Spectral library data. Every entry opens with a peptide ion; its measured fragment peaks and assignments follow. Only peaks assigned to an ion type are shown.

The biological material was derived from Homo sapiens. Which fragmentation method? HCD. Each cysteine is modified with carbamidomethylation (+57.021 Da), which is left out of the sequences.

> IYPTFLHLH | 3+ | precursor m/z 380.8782
86.097(0.988) Imm-L/I|110.072(0.433) Imm-H|120.081(0.154) Imm-F|136.076(1.000) Imm-Y|156.077(0.412) y1|171.113(0.227) int. PT-CO|181.097(0.071) int. PT-H2O|199.108(0.101) int. PT|249.159(0.417) a2|251.149(0.193) y2-H2O|
269.161(0.117) y2|277.154(0.030) b2|328.166(0.033) int. PTF-H2O|346.175(0.035) int. PTF|364.233(0.041) int. LHL|384.212(0.031) y6++|398.218(0.118) int. FLH|406.219(0.083) y3|432.739(0.075) y7++|499.266(0.056) int. TFLH|
511.301(0.036) int. FLHL|519.304(0.068) y4|596.317(0.034) int. PTFLH|666.370(0.115) y5|767.419(0.123) y6
Est. probability: 99%

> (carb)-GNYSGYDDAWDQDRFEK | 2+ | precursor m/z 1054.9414
120.081(0.180) Imm-F|129.102(0.188) y1-H2O|130.087(0.148) y1-NH3|136.076(1.000) Imm-Y|147.113(0.180) y1|215.077(0.792) b2|231.062(0.141) int. DD|251.103(0.115) int. YS|350.146(0.501) a3|361.112(0.116) b3-NH3|
378.140(0.518) b3|448.143(0.171) b4-NH3|579.326(0.513) y4|822.411(0.658) y6|937.435(0.243) y7|1123.519(0.461) y8|1194.556(0.581) y9|1309.585(0.241) y10|1424.601(0.559) y11|1644.691(0.435) y13|
1731.722(0.512) y14
Est. probability: 90%

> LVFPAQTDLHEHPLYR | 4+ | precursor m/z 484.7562
120.081(0.871) Imm-F|136.076(0.278) Imm-Y|141.102(0.253) int. PA-CO|169.097(0.179) int. PA|175.119(0.302) y1|185.165(1.000) a2|200.103(0.110) int. AQ|213.160(0.414) b2|217.134(0.159) int. FP-CO|245.129(0.131) int. FP|
251.150(0.120) int. LH|274.663(0.148) y4++|297.156(0.143) int. PAQ|338.182(0.112) y2|451.270(0.111) y3|476.243(0.258) y7++|513.230(0.119) int. PAQTD|526.267(0.236) y13+++|526.601(0.278) y13+++ iso1|532.784(0.233) y8++|
548.319(0.916) y4|640.823(0.298) y10++|685.378(0.573) y5|695.847(0.141) y11-H2O++|696.341(0.364) y11-NH3++|704.853(0.123) y11++|705.352(0.143) y11++ iso1|740.370(0.510) y12++|788.896(0.125) y13++|814.420(0.410) y6|
951.480(0.236) y7
Est. probability: 99%

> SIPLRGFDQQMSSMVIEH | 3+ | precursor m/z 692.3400
110.071(0.122) Imm-H|156.077(0.384) y1|173.128(1.000) a2|201.123(0.195) b2|267.108(0.174) y2-H2O|285.119(0.205) y2|367.245(0.048) int. PLR|398.203(0.195) y3|405.180(0.044) int. SSMV|497.272(0.125) y4|
628.315(0.074) y5|686.361(0.277) int. PLRGFD|715.342(0.137) y6|802.374(0.359) y7|886.477(0.045) b8|928.947(0.041) y16-H2O++|929.439(0.084) y16-NH3++|933.413(0.154) y8|937.947(0.435) y16++|1014.538(0.046) b9|
1142.593(0.051) b10
Est. probability: 99%